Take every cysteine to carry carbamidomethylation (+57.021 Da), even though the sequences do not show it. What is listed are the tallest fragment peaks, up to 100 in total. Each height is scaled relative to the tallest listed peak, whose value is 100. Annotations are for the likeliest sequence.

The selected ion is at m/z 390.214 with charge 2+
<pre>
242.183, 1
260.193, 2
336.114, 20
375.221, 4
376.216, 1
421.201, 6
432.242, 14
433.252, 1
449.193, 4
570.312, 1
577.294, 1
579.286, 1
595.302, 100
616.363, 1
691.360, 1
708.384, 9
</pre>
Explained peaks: 260.193 y2; 375.221 y3; 432.242 y4; 595.302 y5; 708.384 y6; 242.183 y2-H2O; 577.294 y5-H2O; 691.360 y6-NH3; 336.114 int YGD
First choice: AIYGDIK
Match confidence: confident, 99%
Also possible: none
Modifications: none | Calculated mass: 778.4225 Da | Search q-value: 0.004 | Protein match: Mitochondrial phosphate carrier protein (PDIGIT_LOCUS9679, A0A9W4XT27) | Cleavage: one end was not made by the enzyme | Residues the ladder does not order: I6-K7

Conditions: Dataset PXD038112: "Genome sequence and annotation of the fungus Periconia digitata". Species of origin: Periconia digitata. Experimental condition: strain: Y3 (CNCM I-4278); material: mycelium. Proteins were proteolysed with trypsin. The instrument used was timsTOF Pro.